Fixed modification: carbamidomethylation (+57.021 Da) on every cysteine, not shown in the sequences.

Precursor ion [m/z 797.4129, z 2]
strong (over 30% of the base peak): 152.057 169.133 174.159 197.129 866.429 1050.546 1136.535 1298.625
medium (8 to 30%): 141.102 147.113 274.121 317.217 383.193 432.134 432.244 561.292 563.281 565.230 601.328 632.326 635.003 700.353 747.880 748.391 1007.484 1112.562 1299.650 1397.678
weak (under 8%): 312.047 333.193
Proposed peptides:
* VPVGEFVAYAEN[Deamidated]AVK (almost certain)
Modifications: deamidation on N12
Formula: C74H112N16O23
Calculated mass: 1592.8086 Da
Mass error: +1.6 ppm
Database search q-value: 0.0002
Protein: High mobility group protein hmg-12 (hmg-12, G5EDQ2)
Residues: 44-58
Organism: Caenorhabditis elegans
Observed mass: 1592.811 Da
Residues whose order the peaks leave open: G4-E5, F6-V7, A8-Y9, A13-V14
Peak identities:
197.129  b2+
169.133  a2+
1298.625  y12+
866.429  y8+
147.113  y1+
317.217  y3+
1397.678  y13+
383.193  internal PVGE
632.326  y6+
747.880  y14++
1112.562  y10+
432.244  y4+
561.292  y5+

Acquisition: Taxonomy: Caenorhabditis elegans. Sample details: material: whole worm lysate, RNA bait pulldown; time: gravid adult; medium: NGM plates with E. coli HB101. For digestion, trypsin was used. Spectrometer: Q Exactive. The software merged each recognised isotope cluster into one peak at charge 1.